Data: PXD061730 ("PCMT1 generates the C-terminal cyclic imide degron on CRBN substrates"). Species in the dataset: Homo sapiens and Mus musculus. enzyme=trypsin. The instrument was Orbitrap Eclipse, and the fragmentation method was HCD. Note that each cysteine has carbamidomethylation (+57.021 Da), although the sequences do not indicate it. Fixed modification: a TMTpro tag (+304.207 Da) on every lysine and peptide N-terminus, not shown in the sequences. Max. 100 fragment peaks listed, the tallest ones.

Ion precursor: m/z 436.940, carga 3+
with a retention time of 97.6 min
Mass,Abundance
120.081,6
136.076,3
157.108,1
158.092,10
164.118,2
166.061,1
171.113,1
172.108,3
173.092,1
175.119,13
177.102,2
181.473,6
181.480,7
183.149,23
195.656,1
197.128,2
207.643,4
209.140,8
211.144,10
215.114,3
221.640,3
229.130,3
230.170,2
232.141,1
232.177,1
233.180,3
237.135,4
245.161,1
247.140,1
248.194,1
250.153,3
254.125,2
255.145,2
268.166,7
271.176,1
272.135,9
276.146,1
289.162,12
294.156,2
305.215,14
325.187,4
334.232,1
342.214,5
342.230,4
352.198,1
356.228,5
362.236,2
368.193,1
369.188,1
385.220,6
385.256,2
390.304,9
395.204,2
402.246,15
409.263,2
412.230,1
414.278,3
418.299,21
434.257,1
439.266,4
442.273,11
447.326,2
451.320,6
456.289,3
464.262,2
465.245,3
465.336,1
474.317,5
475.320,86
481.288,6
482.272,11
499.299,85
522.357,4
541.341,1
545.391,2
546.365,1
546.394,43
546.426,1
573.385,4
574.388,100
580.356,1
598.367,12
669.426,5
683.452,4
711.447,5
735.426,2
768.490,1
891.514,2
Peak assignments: y1-18 (157.108); y1-17 (158.092); internal-LG (171.113); y1 (175.119); internal-PL-28 (183.149); internal-VP (197.128); internal-VH-28 (209.140); internal-PL (211.144); y2-17 (215.114); y2 (232.141); internal-VH (237.135); y5^2 (250.153); internal-PLG (268.166); y3-17 (272.135); y3 (289.162); internal-GVH (294.156); intact tag (305.215); internal-PLGG (325.187); b4^2 (356.228); y4-17 (385.220); a1 (390.304); y4 (402.246); b1 (418.299); a2 (447.326); b2 (475.320); y5-17 (482.272); y5 (499.299); a3 (546.394); b3 (574.388); y6 (598.367); a4 (683.452); b4 (711.447); y7 (735.426); y9 (891.514)
First choice: IGVHVPLGGR, confident, 99%
Mods: only the fixed ones
Formula: C53[13C]7H102N16[15N]2O14
Monoisotopic mass: 1307.7998 Da
Backbone bonds with an ion: 9 of 9
Observed mass: 1307.798 Da
Specificity: one end was not made by the enzyme
Order not shown by the fragments: none